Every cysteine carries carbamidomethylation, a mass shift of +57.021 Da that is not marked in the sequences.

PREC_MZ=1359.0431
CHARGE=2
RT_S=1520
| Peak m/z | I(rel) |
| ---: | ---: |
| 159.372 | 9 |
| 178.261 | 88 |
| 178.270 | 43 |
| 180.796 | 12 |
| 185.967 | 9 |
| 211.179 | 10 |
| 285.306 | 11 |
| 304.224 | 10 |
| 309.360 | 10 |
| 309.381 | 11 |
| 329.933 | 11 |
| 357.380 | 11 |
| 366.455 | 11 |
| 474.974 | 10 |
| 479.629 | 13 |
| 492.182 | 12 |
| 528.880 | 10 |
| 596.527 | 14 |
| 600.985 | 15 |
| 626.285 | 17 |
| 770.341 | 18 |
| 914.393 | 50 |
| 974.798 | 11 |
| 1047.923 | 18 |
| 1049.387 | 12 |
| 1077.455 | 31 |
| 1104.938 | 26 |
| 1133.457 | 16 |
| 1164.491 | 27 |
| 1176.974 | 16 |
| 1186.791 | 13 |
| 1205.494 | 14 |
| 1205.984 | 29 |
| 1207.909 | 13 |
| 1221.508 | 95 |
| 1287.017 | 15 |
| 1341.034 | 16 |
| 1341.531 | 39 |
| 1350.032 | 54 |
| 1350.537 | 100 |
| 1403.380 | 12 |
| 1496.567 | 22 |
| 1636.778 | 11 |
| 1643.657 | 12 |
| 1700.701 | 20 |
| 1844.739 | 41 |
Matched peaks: y6 at 626.285; y8 at 770.341; y10 at 914.393; y11 at 1077.455; y12 at 1164.491; y13 at 1221.508; y19 at 1643.657; y20 at 1700.701; y22 at 1844.739; y24 2+ at 1047.923; y26 2+ at 1104.938; y28 2+ at 1176.974; y29 2+ at 1205.494; y30 2+ at 1287.017; b19 at 1496.567; p-H2O 2+ at 1350.032; p-NH3 2+ at 1350.537
What it could be:
1. GSYGSGGGSYGSGGGGGGHGSYGSGSSSGGYR, probable, 90%
Formula: C109H153N37O46
Theoretical neutral mass: 2716.0770 Da
Mass error: -2.0 ppm
Share of listed intensity explained: 54%
Backbone bonds with an ion: 14 of 31
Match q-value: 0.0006
From protein: Keratin, type II cytoskeletal 1 (KRT1, A0A096NAU0)
Position in protein: 555-586
Neutral mass: 2716.072 Da
Order taken from the database: G1-S2, S5-G6, S9-Y10, G11-S12, G14-H19, G23-S24, G25-S26, S27-R32

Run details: Experimental condition: organism: Papio (baboon). The proteins were cleaved with trypsin. The instrument in this experiment was Orbitrap Fusion Lumos; ions were fragmented by HCD.